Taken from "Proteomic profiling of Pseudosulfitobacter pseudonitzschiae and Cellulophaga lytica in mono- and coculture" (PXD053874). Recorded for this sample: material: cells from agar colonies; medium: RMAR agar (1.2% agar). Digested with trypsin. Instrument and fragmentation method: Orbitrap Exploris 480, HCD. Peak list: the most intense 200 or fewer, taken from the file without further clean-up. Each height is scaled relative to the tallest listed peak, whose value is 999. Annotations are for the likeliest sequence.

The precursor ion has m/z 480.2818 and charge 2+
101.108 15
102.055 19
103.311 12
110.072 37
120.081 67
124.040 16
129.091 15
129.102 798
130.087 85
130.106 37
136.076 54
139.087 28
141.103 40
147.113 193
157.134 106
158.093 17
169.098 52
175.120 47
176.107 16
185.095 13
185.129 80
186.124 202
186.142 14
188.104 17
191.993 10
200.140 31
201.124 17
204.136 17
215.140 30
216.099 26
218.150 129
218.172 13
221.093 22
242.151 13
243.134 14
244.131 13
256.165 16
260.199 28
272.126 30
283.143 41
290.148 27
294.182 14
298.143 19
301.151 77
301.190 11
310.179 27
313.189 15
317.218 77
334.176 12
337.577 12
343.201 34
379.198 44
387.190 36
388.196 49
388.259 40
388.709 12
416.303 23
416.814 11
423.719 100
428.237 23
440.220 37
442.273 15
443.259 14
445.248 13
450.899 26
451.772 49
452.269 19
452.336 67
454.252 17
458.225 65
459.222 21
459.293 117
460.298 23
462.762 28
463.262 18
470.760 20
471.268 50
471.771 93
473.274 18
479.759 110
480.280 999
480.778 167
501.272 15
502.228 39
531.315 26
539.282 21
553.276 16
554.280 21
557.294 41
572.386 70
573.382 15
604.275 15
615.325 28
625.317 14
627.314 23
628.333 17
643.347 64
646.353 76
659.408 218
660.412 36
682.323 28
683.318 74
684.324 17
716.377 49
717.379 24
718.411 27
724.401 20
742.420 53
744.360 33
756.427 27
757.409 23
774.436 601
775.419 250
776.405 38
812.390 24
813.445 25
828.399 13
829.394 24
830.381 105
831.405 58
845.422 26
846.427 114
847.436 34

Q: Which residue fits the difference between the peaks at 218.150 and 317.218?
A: A residue mass of 99.068, that of valine (V), matches the observed gap of 99.068.

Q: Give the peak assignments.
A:
| m/z | ion |
|---|---|
| 147.113 | y1+ +K |
| 218.150 | y2+ +A |
| 317.218 | y3+ +V |
| 388.259 | y4+ +A |
| 459.293 | y5+ +A |
| 572.386 | y6+ +I |
| 659.408 | y7+ +S |
| 774.436 | y8+ +D |
| 451.772 | y9++ +K |
| 186.124 | b2+ +GK |
| 301.151 | b3+ +D |
| 501.272 | b5+ +SI |
| 643.347 | b7+ +AA |
| 742.420 | b8+ +V |
| 813.445 | b9+ +A |
| 129.102 | y1-H2O+ |
| 130.087 | y1-NH3+ |
| 200.140 | y2-H2O+ |
| 201.124 | y2-NH3+ |
| 442.273 | y5-NH3+ |
| 756.427 | y8-H2O+ |
| 757.409 | y8-NH3+ |
| 443.259 | y9-NH3++ |
| 169.098 | b2-NH3+ |
| 283.143 | b3-H2O+ |
| 724.401 | b8-H2O+ |
| 473.274 | a5+ |
| 471.268 | precursor-H2O++ |
| 471.771 | precursor-NH3++ |
| 480.280 | precursor++ |
| 157.134 | internal-IA-CO |
| 185.129 | internal-IA |
| 242.151 | internal-AAV |
| 244.131 | internal-KD |
| 256.165 | internal-IAA |
| 313.189 | internal-AAVA |
| 343.201 | internal-SIAA |
| 387.190 | internal-DSIA |
| 101.108 | imm K |
| 130.106 | y1-H2O+ isotope |
| 460.298 | y5+ isotope |
| 480.778 | precursor++ isotope |
| 660.412 | y7+ isotope |

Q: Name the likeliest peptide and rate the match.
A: GKDSIAAVAK (prob. 99%)

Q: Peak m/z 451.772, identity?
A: What appears at m/z 451.772 is y9++, namely the last 9 residues (KDSIAAVAK), charge 2+.